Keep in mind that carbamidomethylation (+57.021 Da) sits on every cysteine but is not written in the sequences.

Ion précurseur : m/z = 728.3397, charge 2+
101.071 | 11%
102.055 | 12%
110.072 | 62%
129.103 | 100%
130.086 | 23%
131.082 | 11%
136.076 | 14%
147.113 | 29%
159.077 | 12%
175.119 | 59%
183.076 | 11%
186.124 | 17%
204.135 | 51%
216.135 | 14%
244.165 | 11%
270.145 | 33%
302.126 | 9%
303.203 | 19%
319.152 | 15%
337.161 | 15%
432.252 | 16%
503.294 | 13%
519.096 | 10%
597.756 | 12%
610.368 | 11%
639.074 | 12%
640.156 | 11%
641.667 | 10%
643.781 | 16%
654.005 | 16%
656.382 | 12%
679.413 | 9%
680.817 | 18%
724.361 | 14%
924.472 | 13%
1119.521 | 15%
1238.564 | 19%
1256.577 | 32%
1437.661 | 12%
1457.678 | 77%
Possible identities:
  AQHSENDLEEVGK 99%
Share of listed intensity explained: 49% | Bonds covered: 5 of 12 | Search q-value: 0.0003 | From protein: HEAT repeat-containing protein 1 (HEATR1, Q9H583) | Location: 1879-1891 | Species: Homo sapiens | Observed mass: 1454.665 Da | Order taken from the database: A1-Q2, S4-E10
Ion assignments: 101.07: imm Q, 102.06: imm E, 110.07: imm H, 129.10: y1-H2O, 130.09: y1-NH3, 147.11: y1, 183.08: b2-NH3, 186.12: y2-H2O, 204.14: y2, 303.20: y3, 319.15: b3-H2O, 337.16: b3, 1119.52: y10, 1238.56: y11-H2O, 1256.58: y11

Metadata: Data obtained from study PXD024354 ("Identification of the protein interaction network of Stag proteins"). Organism: Homo sapiens. Experimental condition: strain: HCT116 RAD21-mAID-mClover OsTIR1; material: chromatin-bound protein immunoprecipitate. Peptides were produced with trypsin as the protease. Spectra were acquired on Q Exactive. Processing: isotope clusters collapsed and converted to charge 1; other peaks left as measured.